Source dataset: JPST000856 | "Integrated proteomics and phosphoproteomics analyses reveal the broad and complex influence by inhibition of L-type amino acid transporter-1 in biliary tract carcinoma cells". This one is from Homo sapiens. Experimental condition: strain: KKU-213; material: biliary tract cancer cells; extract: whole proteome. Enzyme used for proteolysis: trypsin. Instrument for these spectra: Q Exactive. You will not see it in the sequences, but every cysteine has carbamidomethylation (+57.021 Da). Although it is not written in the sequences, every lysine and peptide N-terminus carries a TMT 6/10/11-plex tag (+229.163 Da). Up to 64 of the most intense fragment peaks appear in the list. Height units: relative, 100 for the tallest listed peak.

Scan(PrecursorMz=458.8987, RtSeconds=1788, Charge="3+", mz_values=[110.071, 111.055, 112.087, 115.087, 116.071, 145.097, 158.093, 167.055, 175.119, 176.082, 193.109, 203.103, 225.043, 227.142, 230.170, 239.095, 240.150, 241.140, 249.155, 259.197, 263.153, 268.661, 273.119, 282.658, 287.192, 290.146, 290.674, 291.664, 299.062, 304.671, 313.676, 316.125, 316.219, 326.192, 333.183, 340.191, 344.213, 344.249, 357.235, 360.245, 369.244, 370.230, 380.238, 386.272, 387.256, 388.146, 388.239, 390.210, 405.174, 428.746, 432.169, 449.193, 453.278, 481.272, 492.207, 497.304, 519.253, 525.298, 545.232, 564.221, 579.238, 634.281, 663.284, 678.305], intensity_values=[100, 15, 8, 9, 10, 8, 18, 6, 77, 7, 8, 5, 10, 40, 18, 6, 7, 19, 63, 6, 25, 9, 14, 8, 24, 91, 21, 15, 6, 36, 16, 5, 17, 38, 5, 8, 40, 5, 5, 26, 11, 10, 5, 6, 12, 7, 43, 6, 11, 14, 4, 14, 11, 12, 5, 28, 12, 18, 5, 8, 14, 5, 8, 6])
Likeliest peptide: GTHTAVSSN[+0.9840]DR
Estimated confidence: 0.99
Calculated monoisotopic mass: 1373.6738 Da; Mass error: +0.3 ppm; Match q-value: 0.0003; Protein match: Endoplasmic reticulum aminopeptidase 1 (ERAP1, Q9NZ08); Organism: Homo sapiens; Measured neutral mass: 1373.674 Da; Order not fixed by the main ion series: none
Fragment ions: 175.12 y1+ | 290.15 y2+ | 405.17 y3+ | 492.21 y4+ | 579.24 y5+ | 678.31 y6+ | 287.19 b1+ | 388.24 b2+ | 525.30 b3+ | 263.15 b3++ | 313.68 b4++ | 158.09 y1-NH3+ | 273.12 y2-NH3+ | 388.15 y3-NH3+ | 370.23 b2-H2O+ | 304.67 b4-H2O++ | 340.19 b5-H2O++ | 259.20 a1+ | 360.25 a2+ | 497.30 a3+ | 110.07 imm(H) | 112.09 imm(R-NH3) | 230.17 cleaved tag